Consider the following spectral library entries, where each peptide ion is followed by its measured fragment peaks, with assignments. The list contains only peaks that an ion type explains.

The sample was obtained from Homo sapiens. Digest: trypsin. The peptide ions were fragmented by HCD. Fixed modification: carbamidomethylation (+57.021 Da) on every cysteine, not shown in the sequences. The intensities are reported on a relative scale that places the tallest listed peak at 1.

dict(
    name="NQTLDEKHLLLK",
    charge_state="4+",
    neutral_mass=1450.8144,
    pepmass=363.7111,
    peak_list=[(129.102, 0.20, "y1-H2O"), (130.086, 0.11, "y1-NH3"), (147.113, 0.19, "y1"), (187.144, 0.26, "y3^2+"), (226.082, 0.12, "b2-NH3"), (243.109, 0.19, "b2"), (243.686, 0.10, "y4^2+"), (260.197, 0.16, "y2"), (294.192, 1.00, "y7^3+"), (332.534, 0.09, "y8^3+"), (370.229, 0.38, "y9^3+"), (373.281, 0.18, "y3"), (376.263, 0.09, "y6^2+"), (403.912, 0.40, "y10^3+"), (431.781, 0.07, "y7-H2O^2+"), (486.366, 0.09, "y4"), (489.789, 0.07, "y8-NH3^2+"), (498.298, 0.43, "y8^2+"), (554.841, 0.16, "y9^2+"), (623.426, 0.08, "y5")]
)
Match probability: 99%

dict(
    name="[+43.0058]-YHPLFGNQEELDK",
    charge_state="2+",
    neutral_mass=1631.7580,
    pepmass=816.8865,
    peak_list=[(129.102, 0.29, "y1-H2O"), (130.086, 0.16, "y1-NH3"), (136.076, 0.09, "Imm-Y"), (147.113, 0.34, "y1"), (183.149, 0.16, "int(PL-CO)"), (211.145, 0.11, "int(PL)"), (235.119, 0.13, "int(HP)"), (262.140, 0.22, "y2"), (316.140, 0.15, "a2"), (344.136, 1.00, "b2"), (375.224, 0.15, "y3"), (486.256, 0.07, "y4-H2O"), (504.267, 0.14, "y4"), (529.277, 0.08, "int(PLFGN)"), (554.273, 0.11, "b4"), (633.309, 0.07, "y5"), (645.322, 0.09, "y11^2+"), (657.333, 0.09, "int(PLFGNQ)"), (704.848, 0.12, "y12-H2O^2+"), (705.349, 0.15, "y12-H2O^2+ iso1"), (875.405, 0.07, "y7"), (932.431, 0.30, "y8"), (1079.502, 0.40, "y9"), (1192.583, 0.18, "y10"), (1272.619, 0.13, "y11-NH3"), (1289.638, 0.97, "y11")]
)
Match probability: 99%

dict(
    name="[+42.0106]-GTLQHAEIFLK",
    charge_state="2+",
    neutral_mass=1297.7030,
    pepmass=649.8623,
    peak_list=[(110.072, 0.25, "Imm-H"), (120.081, 0.54, "Imm-F"), (129.103, 0.38, "y1-H2O"), (130.087, 0.37, "y1-NH3"), (147.113, 0.64, "y1"), (201.088, 0.25, "b2"), (209.104, 0.05, "int(HA)"), (260.197, 0.42, "y2"), (261.161, 0.05, "int(IF)"), (286.178, 0.23, "a3"), (296.162, 0.26, "b3-H2O"), (314.173, 0.45, "b3"), (407.266, 0.27, "y3"), (420.741, 0.06, "y7-NH3^2+"), (429.250, 0.26, "y7^2+"), (451.229, 0.07, "int(HAEI)"), (484.276, 0.12, "y8-H2O^2+"), (484.769, 0.13, "y8-NH3^2+"), (493.272, 0.06, "y8^2+"), (520.346, 0.08, "y4"), (549.827, 0.07, "y9^2+"), (562.266, 0.06, "b5-NH3"), (579.293, 0.42, "b5"), (640.854, 0.24, "precursor-H2O^2+"), (641.347, 0.23, "precursor-NH3^2+"), (720.431, 0.52, "y6"), (779.373, 0.65, "b7"), (839.473, 0.08, "y7-H2O"), (857.494, 0.86, "y7"), (874.447, 0.07, "b8-H2O"), (892.457, 1.00, "b8"), (968.525, 0.21, "y8-NH3"), (985.563, 0.22, "y8"), (1039.519, 0.62, "b9"), (1152.619, 0.11, "b10")]
)
Match probability: 99%